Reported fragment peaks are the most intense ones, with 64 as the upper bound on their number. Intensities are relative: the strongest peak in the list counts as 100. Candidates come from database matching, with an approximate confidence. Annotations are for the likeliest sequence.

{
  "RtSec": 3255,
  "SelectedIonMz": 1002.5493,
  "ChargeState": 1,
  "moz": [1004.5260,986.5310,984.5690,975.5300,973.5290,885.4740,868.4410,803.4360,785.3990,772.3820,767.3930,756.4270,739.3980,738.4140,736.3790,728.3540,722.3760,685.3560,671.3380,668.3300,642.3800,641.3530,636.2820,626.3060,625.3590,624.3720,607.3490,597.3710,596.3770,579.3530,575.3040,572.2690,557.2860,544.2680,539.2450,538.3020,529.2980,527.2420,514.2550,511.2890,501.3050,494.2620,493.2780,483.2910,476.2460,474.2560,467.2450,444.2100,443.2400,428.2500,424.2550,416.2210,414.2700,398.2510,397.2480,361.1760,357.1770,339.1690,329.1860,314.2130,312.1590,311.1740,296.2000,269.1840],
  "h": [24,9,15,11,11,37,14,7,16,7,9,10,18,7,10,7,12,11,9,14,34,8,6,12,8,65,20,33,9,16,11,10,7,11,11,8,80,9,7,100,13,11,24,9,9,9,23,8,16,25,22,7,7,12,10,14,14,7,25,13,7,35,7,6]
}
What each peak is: 361.1760 = y3 +NEV, 474.2560 = y4 +I, 575.3040 = y5 +T, 428.2500 = b4, 529.2980 = b5 +T, 642.3800 = b6 +I, 756.4270 = b7 +N, 885.4740 = b8 +E, 671.3380 = y6-18, 785.3990 = y7-17, 511.2890 = b5-18, 624.3720 = b6-18, 625.3590 = b6-17, 738.4140 = b7-18, 739.3980 = b7-17, 868.4410 = b8-17, 501.3050 = a5, 311.1740 = internal LNT-18, 329.1860 = internal LNT, 339.1690 = internal INE-18, 357.1770 = internal INE
Top candidate: SILNTINEV
Assignment confidence: 0.99
Modified residues: none | Formula: C43H75N11O16 | Error: +2.7 ppm | Bonds covered: 5 of 8 | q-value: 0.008 | Protein match: Catenin delta-1 (CTNND1, O60716) | Location: 777-785 | Organism: Homo sapiens | Neutral mass: 1001.542 Da

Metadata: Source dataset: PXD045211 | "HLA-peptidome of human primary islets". This sample is of Homo sapiens origin. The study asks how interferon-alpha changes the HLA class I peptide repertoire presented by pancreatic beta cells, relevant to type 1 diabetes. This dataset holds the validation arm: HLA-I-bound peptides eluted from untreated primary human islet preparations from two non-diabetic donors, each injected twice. The sample: material: pancreatic islets; clinical group: non-diabetic donor; treatment: none (untreated); extract: HLA class I-bound peptides (W6/32 immunoprecipitation). Digestion: none; peptides measured without protease treatment. The spectra were recorded on timsTOF SCP.